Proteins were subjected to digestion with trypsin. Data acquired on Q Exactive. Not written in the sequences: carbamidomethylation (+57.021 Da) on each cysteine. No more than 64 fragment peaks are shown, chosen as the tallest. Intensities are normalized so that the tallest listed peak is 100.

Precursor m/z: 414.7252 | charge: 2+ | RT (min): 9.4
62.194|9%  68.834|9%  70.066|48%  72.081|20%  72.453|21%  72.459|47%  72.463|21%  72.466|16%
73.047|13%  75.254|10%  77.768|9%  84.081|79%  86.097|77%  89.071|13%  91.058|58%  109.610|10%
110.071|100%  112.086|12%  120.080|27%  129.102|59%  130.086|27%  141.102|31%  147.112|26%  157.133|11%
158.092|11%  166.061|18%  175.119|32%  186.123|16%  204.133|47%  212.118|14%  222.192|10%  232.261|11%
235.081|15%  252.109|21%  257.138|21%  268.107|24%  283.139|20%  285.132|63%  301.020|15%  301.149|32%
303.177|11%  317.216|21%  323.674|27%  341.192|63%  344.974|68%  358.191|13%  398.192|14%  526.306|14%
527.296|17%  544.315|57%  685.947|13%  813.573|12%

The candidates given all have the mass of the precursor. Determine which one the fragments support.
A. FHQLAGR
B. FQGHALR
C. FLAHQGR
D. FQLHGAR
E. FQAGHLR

It's A: FHQLAGR. The number of matched b and y ions is 5 for A, 2 for B, 2 for C, 3 for D and 2 for E.

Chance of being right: 0.95
Interpreted peaks: 175.119 y1 +R, 303.177 y3 +AG, 544.315 y5 +QL, 341.192 y6(2+) +H, 285.132 b2 +FH, 158.092 y1-NH3, 527.296 y5-NH3, 257.138 a2, 86.097 L/I immonium, 110.071 H immonium, 112.086 R-NH3 immonium, 120.080 F immonium